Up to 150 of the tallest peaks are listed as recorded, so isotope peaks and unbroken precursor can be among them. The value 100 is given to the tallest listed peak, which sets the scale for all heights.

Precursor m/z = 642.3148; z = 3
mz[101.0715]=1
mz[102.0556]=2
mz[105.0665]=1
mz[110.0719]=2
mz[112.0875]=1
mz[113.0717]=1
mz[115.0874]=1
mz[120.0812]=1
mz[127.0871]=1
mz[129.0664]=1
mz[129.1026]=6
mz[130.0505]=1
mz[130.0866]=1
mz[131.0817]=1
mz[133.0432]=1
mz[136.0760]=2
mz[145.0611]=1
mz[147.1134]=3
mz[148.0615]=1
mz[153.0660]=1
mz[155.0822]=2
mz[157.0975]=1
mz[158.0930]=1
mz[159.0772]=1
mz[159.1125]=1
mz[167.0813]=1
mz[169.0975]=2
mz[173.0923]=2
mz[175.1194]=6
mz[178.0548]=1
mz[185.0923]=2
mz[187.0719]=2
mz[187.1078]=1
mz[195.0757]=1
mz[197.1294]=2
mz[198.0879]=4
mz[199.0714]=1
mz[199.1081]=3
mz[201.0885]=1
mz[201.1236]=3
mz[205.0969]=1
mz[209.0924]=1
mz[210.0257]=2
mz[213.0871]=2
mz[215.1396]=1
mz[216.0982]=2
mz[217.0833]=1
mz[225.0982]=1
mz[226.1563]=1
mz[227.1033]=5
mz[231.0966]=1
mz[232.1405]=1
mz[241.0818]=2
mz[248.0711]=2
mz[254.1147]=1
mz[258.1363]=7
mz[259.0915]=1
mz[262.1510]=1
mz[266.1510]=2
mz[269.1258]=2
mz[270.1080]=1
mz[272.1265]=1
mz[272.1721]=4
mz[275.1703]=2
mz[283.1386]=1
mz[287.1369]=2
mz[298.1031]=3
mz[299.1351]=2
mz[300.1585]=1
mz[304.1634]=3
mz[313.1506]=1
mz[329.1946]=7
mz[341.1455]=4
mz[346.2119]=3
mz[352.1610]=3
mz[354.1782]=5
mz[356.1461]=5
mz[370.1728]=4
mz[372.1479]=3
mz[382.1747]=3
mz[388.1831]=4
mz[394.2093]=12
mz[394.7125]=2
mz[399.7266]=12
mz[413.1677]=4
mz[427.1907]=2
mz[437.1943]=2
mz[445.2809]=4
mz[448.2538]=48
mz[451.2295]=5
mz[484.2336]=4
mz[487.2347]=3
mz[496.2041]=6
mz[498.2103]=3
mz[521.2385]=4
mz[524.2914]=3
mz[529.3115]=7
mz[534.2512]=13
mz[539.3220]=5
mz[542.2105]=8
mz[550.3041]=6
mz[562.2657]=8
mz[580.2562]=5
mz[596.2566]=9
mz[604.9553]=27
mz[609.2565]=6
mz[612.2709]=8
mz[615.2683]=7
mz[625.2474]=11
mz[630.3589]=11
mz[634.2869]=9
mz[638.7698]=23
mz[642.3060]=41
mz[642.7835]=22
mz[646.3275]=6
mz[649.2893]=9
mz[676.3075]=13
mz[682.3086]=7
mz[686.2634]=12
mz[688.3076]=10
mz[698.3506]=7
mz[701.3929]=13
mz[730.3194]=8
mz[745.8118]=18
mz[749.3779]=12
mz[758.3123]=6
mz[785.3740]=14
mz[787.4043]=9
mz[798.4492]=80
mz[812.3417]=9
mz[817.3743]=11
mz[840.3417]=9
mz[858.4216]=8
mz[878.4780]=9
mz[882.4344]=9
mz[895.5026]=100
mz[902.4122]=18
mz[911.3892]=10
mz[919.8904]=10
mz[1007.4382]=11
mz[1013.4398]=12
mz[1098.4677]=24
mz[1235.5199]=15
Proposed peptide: GSAATPEEGETPPAGQVAQK (0.99)
PTMs: none; Molecular formula: C80H129N23O32; Calculated monoisotopic mass: 1923.9174 Da; Precursor error: +2.7 ppm; Bonds covered: 12 of 19; Protein match: FUSE-binding protein 2 / KH-type splicing regulatory protein (BN1205_037620, B6KT44); Measured neutral mass: 1923.923 Da
Fragment matches: Q immonium (101.07), E immonium (102.06), y(1)-H2O (129.10), y(1)-NH3 (130.09), b(2) (145.06), y(1) (147.11), b(3)-H2O (198.09), b(3) (216.10), int PPA (266.15), b(4)-H2O (269.13), y(2) (275.17), b(4) (287.14), y(3) (346.21), int PAGQ (354.18), int PEE (356.15), b(5)-H2O (370.17), b(5) (388.18), y(8)++ (399.73), int PEEG (413.17), y(4) (445.28), y(9)++ (448.25), int PPAGQ (451.23), int PEEGE (542.21), int PPAGQV (550.30), y(6) (630.36), y(7) (701.39), y(8) (798.45), y(9)-NH3 (878.48), y(18)-NH3++ (882.43), y(9) (895.50), b(10)-H2O (911.39)

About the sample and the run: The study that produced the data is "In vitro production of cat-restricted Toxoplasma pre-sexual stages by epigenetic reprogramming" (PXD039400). The study covers Homo sapiens and Toxoplasma gondii RH. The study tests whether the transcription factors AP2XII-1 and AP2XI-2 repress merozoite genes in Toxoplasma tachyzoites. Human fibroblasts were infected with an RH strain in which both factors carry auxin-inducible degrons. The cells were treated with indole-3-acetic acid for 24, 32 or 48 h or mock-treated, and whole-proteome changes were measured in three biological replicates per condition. Recorded for this sample: strain: RH AP2XII-1 mAID / AP2XI-2 mAID; material: infected human foreskin fibroblast cells; genotype: AP2XII-1 and AP2XI-2 conditional double knockdown (auxin-inducible degron); treatment: indole-3-acetic acid (AP2 depletion); time: 48 h; medium: DMEM with 10% fetal bovine serum. Digest: trypsin. What were the spectra measured on? Q Exactive HF.